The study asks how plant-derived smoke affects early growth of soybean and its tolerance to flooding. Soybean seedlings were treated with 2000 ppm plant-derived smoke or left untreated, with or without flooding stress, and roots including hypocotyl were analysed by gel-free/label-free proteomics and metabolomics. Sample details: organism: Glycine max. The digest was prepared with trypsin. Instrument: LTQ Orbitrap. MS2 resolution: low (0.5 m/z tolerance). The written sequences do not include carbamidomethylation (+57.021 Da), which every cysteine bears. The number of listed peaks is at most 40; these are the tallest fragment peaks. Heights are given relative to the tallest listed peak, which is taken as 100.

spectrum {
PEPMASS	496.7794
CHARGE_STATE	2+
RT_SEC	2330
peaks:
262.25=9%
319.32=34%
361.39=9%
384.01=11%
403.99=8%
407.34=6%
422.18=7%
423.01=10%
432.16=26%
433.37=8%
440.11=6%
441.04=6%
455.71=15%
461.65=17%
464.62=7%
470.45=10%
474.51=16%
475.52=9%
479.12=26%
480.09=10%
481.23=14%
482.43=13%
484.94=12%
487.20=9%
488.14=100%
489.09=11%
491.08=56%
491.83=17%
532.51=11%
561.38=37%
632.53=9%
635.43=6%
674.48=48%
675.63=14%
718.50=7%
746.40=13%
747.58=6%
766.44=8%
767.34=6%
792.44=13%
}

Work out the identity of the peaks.
y2 = 262.25, y3 = 361.39, y4 = 474.51, y5 = 561.38, y6 = 674.48, y8++ = 440.11, b3 = 319.32, b4 = 432.16, b6 = 632.53, parent-H2O++ = 488.14, y6 isotope = 675.63

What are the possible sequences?
NGFISLVSR, confident, 99%

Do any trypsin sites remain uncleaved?
The peptide contains none.

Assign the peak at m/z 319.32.
The signal at m/z 319.32 is annotated b3: the first 3 residues (NGF), charge 1+.

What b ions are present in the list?
b3, b4 and b6.

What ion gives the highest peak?
m/z 488.14, ion parent-H2O++, the whole peptide after loss of water.